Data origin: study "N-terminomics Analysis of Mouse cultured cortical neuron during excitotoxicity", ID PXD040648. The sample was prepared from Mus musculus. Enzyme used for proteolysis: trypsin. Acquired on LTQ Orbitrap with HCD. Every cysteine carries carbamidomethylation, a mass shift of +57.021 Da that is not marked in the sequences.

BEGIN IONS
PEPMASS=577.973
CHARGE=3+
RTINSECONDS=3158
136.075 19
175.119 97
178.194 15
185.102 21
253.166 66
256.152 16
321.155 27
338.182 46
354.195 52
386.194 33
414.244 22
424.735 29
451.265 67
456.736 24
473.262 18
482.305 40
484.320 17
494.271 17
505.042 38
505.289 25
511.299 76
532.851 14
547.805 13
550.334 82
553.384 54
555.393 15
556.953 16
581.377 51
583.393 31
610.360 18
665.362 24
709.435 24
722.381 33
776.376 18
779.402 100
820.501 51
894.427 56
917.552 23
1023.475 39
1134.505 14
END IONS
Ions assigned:
y1	175.119
y2	338.182
y3	451.265
y4	550.334
y5	665.362
y6	722.381
y7	779.402
y8	894.427
y9	1023.475
b4	482.305
b5	581.377
b6	709.435
y2-NH3	321.155
y10-NH3	1134.505
a5	553.384
imm(Y)	136.075
Sequences that fit:
1) IR[Methyl]PTVQEDGGDVIYR - possible, 60%
Measured neutral mass: 1730.897 Da